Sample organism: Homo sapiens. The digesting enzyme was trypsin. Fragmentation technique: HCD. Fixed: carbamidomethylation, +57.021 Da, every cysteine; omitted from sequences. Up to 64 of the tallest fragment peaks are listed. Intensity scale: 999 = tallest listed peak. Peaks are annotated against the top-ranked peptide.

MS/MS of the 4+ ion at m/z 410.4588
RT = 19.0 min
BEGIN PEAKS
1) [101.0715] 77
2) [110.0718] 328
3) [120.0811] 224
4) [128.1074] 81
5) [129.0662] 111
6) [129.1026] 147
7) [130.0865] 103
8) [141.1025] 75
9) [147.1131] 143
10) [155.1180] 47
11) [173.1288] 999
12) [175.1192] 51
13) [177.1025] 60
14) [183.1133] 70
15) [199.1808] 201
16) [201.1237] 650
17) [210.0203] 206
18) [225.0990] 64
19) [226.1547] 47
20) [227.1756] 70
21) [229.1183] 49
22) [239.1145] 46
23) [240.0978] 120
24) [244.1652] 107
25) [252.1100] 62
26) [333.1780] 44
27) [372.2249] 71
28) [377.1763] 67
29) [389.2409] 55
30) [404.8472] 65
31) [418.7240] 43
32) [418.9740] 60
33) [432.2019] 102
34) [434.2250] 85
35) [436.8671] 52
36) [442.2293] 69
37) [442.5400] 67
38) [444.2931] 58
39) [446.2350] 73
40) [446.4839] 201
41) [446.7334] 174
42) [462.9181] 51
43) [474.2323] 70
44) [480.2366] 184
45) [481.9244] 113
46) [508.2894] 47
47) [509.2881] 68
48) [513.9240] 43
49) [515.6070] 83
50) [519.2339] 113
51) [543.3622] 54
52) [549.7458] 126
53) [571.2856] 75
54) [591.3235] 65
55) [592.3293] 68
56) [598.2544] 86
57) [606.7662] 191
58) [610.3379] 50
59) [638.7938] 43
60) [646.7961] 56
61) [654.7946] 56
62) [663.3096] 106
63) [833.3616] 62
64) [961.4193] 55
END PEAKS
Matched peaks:
y1: 147.1131
y3: 333.1780
y4: 434.2250
y5: 571.2856
y7: 833.3616
y8: 961.4193
y9²⁺: 549.7458
y10²⁺: 606.7662
y10³⁺: 404.8472
y11²⁺: 663.3096
y11³⁺: 442.5400
y12³⁺: 480.2366
b2: 201.1237
y1-H2O: 129.1026
y1-NH3: 130.0865
y10-NH3²⁺: 598.2544
y11-NH3²⁺: 654.7946
b2-H2O: 183.1133
a2: 173.1288
internal IL-CO: 199.1808
internal IL: 227.1756
internal HT: 239.1145
internal NH: 252.1100
imm. Q: 101.0715
imm. H: 110.0718
Leading candidate: SILLNHQMMHTGEK
Conf.: very strong, 99%
Modifications: none
Elemental formula: C69H115N21O21S2
Calculated monoisotopic mass: 1637.8018 Da
Error: +2.6 ppm
Protein match: Zinc finger protein 841 (ZNF841, Q6ZN19)
Precursor neutral mass: 1637.806 Da
Stretches of unproven order: S1-I2, G12-E13